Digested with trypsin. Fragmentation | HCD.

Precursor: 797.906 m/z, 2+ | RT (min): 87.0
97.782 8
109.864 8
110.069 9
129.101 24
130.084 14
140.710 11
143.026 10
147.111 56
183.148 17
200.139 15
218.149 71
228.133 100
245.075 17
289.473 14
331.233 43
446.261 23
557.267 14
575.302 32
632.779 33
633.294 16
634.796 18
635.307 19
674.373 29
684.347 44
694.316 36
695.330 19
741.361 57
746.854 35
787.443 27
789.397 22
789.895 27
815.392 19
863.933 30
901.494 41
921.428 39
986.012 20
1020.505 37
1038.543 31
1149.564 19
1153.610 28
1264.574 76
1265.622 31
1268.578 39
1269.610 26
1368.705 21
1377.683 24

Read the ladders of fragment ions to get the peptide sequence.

Precursor at m/z 797.906 and 2+, hence neutral mass 1593.797 Da.

y ladder (C-terminus first), start = water + proton (19.018):
y1 147.111: +128.093 = K
y2 218.149: +71.038 = A
y3 331.233: +113.084 = L/I
y4 446.261: +115.028 = D
y5 575.302: +129.041 = E
y6 674.373: +99.071 = V
y7 787.443: +113.070 = L/I
y8 901.494: +114.051 = N
y9 1038.543: +137.049 = H
Subtracting the last y ion from MH+: 556.26 = a stretch of undetermined residues

Stepping through the b ions from the N-terminus, beginning from a proton (1.007):
b2 228.133: +227.126 = a gap that fits A + R, or L/I + N, or Q + V (order open)
b 557.267: +329.134 = a stretch of undetermined residues
b 694.316: +137.049 = H
b 921.428: +227.112 = a gap that fits L/I + N, or Q + V (order open)
b 1020.505: +99.077 = V
b 1149.564: +129.059 = E
b 1264.574: +115.010 = D
Between the last b ion and the whole peptide (MH+ - H2O): 312.22 = maybe R + R

From these steps alone: <227.126><329.134>HNLVEDLAK. I and L are not distinguished.

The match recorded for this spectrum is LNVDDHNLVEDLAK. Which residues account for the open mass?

LN accounts for the 227.126 gap (calc. 227.127).
VDD accounts for the 329.134 gap (calc. 329.122).
Total: 1593.800 Da calculated, 1593.797 Da from the precursor.

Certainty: confident, 99%
Peak labels:
m/z 228.133: b(2)
m/z 1264.574: b(11)
m/z 218.149: y(2)
m/z 741.361: y(13)++
m/z 147.111: y(1)
m/z 684.347: y(12)++
m/z 331.233: y(3)
m/z 901.494: y(8)
m/z 921.428: b(8)
m/z 1020.505: b(9)
m/z 694.316: b(6)
m/z 575.302: y(5)
m/z 1038.543: y(9)
m/z 674.373: y(6)
m/z 789.895: p-NH3++ isotope
m/z 787.443: y(7)
m/z 129.101: y(1)-H2O
m/z 1377.683: b(12)
m/z 446.261: y(4)
m/z 789.397: p-NH3++
m/z 1149.564: b(10)
m/z 245.075: internal ED
m/z 200.139: a(2)
m/z 557.267: b(5)
m/z 130.084: y(1)-NH3
m/z 110.069: imm(H)